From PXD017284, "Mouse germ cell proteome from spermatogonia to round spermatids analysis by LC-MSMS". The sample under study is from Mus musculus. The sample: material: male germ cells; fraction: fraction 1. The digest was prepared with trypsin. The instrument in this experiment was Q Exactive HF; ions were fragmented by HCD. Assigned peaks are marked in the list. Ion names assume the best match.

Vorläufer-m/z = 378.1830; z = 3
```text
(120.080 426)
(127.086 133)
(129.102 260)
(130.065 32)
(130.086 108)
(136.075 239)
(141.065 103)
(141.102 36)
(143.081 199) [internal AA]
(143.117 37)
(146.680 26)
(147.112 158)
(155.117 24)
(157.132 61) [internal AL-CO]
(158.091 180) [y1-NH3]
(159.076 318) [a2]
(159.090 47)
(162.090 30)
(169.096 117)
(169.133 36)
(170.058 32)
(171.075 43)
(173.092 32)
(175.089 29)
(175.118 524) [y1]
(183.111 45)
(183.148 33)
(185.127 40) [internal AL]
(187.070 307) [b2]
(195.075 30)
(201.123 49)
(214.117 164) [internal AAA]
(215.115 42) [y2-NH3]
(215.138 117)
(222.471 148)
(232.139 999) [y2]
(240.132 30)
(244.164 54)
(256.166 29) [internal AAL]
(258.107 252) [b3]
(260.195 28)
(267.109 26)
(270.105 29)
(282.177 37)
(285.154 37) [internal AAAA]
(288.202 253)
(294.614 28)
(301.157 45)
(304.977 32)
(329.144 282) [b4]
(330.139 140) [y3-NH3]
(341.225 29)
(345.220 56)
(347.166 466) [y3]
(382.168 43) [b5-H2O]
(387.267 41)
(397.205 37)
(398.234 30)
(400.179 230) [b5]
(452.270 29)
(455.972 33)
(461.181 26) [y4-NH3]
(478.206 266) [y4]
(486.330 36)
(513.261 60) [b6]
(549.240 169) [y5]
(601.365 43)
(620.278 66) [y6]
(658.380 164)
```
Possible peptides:
#1 DAAAALAAMN[Deamidated]GR (0.99)
Chemical formula: C45H77N15O17S
Theoretical neutral mass: 1131.5343 Da
Precursor mass error: -6.2 ppm
Cleavages seen: 10 of 11
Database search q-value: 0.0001
Precursor neutral mass: 1131.527 Da
Stretches of unproven order: D1-A2